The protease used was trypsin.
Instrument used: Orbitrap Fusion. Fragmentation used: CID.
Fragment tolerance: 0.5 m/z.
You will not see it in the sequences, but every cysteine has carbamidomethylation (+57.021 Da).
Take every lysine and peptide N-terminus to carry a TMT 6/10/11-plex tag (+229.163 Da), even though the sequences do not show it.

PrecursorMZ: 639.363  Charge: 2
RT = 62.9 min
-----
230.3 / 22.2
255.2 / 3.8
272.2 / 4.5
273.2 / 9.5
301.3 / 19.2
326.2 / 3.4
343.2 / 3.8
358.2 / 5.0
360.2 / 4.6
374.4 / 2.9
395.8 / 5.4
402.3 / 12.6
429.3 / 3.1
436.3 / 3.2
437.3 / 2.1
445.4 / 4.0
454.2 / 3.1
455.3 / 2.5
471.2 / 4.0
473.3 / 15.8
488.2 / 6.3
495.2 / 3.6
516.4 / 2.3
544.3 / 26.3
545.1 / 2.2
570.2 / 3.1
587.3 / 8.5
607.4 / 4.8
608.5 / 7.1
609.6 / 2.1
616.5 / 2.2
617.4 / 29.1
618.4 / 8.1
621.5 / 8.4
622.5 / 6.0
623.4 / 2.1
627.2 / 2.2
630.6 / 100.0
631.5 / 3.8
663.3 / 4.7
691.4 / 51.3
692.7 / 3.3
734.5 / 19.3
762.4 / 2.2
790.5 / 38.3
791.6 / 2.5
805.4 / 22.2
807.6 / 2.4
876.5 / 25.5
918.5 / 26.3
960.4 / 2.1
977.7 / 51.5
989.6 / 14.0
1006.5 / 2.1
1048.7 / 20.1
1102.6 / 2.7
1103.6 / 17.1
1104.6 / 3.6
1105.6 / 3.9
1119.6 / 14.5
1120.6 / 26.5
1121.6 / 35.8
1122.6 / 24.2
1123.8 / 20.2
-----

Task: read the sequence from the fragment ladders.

The precursor ion (m/z 639.363, charge 2+) has a neutral mass of 1276.711 Da.

y ladder, starting at 19.018 for water plus a proton, read from the C-terminus:
y? 360.2: +341.2 = an unassigned stretch
y? 488.2: +128.0 = Q
y? 587.3: +99.1 = V
y? 734.5: +147.2 = F
y? 805.4: +70.9 = A
y? 876.5: +71.1 = A
y? 977.7: +101.2 = T
Gap from the last y ion to MH+: 300.0 = A with the terminal +229.16

b series, read from the N-terminus, starting from a proton (1.007):
b1 301.3: +300.3 = A with the terminal +229.16
b2 402.3: +101.0 = T
b3 473.3: +71.0 = A
b4 544.3: +71.0 = A
b5 691.4: +147.1 = F
b6 790.5: +99.1 = V
b7 918.5: +128.0 = Q
b8 989.6: +71.1 = A
b9 1103.6: +114.0 = N
The gap from the last b ion to the whole peptide (MH+, less water) is 156.1, which corresponds to R

The spectrum matches ATAAFVQANR, whose calculated mass is 1276.709 Da.

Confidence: near certain, 99%
Peaks accounted for: 360.2 y3; 488.2 y4; 587.3 y5; 734.5 y6; 805.4 y7; 876.5 y8; 977.7 y9; 301.3 b1; 402.3 b2; 473.3 b3; 544.3 b4; 691.4 b5; 790.5 b6; 918.5 b7; 989.6 b8; 1103.6 b9; 272.2 y2-NH3; 343.2 y3-NH3; 471.2 y4-NH3; 570.2 y5-NH3; 960.4 y9-NH3; 273.2 a1; 374.4 a2; 445.4 a3; 516.4 a4; 630.6 p-H2O++; 545.1 b4 iso1; 791.6 b6 iso1; 1104.6 b9 iso1